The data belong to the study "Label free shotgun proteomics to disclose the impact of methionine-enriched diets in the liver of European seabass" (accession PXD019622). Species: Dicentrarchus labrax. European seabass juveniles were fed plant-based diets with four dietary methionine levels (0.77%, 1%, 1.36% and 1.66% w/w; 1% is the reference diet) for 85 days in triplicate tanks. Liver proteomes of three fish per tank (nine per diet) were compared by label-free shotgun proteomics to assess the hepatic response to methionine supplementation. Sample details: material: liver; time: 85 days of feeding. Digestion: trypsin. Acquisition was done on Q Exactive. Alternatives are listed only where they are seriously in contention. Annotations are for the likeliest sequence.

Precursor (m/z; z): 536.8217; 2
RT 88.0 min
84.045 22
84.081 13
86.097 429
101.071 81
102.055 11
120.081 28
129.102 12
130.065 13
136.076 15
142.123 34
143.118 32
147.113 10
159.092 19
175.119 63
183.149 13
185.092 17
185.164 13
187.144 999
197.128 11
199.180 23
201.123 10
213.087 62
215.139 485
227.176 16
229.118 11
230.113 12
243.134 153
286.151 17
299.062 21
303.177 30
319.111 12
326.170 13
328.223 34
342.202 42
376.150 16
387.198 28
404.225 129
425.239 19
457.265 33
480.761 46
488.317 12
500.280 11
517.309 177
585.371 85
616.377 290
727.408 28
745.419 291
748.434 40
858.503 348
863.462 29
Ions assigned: 175.119 [y1] | 303.177 [y2] | 404.225 [y3] | 517.309 [y4] | 616.377 [y5] | 745.419 [y6] | 858.503 [y7] | 215.139 [b2] | 328.223 [b3] | 457.265 [b4] | 286.151 [y2-NH3] | 387.198 [y3-NH3] | 500.280 [y4-NH3] | 727.408 [y6-H2O] | 197.128 [b2-H2O] | 187.144 [a2] | 199.180 [internal II-CO] | 201.123 [internal EV-CO] | 227.176 [internal II] | 229.118 [internal EV] | 230.113 [internal TQ] | 243.134 [internal IE] | 342.202 [internal IEV] | 84.045 [immonium E-H2O] | 86.097 [immonium L/I] | 101.071 [immonium Q] | 102.055 [immonium E]
Best match: TIIEVLTQR - 99%
Elemental formula: C47H85N13O15 | Calculated mass: 1071.6288 Da | Intensity explained: 87% | Backbone bonds with an ion: 7 of 8 | Source protein: Annexin (anxa3b, A0A8C4DGW2) | Location: 55-63 | Precursor neutral mass: 1071.629 Da | Residues whose order the peaks leave open: T1-I2